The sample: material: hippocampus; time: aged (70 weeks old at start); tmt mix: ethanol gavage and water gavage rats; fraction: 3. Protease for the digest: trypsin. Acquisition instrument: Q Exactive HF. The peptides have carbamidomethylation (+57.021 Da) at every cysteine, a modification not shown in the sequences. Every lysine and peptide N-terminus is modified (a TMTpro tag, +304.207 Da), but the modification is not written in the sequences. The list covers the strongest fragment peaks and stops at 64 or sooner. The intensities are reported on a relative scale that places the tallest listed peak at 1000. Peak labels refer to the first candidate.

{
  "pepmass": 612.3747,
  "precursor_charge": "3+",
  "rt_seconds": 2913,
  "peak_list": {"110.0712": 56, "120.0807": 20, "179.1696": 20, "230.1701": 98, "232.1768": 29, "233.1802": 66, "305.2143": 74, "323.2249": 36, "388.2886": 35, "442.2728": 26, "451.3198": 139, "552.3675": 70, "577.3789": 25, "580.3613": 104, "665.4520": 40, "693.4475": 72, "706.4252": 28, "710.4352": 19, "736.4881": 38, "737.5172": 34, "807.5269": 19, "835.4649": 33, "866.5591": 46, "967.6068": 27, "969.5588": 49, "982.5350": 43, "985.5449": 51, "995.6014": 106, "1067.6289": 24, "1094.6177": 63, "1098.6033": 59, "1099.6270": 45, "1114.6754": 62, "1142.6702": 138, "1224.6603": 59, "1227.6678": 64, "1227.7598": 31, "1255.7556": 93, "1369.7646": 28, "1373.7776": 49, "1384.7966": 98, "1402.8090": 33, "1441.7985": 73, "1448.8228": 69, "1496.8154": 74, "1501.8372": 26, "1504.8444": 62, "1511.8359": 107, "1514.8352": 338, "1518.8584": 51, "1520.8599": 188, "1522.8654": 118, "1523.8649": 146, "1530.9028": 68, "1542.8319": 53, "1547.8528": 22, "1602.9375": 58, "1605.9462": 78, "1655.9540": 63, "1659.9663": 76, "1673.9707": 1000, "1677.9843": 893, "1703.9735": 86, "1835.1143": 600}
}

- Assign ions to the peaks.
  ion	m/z
imm(F)	120.0807
cleaved tag	305.2143
y1	451.3198
y2	580.3613
y3	693.4475
b1	737.5172
b2	866.5591
a3	967.6068
y5	969.5588
b3	995.6014
y6	1098.6033
a4	1114.6754
b4	1142.6702
a5	1227.7598
b5	1255.7556
b6	1384.7966
prec	1835.1143

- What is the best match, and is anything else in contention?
  KEEFIEK
Estimated probability: 99%
Also possible: none found

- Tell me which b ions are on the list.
  b1, b2, b3, b4, b5 and b6.

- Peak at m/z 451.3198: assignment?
  Assignment for m/z 451.3198: y1, i.e. the last residue (K), charge 1+.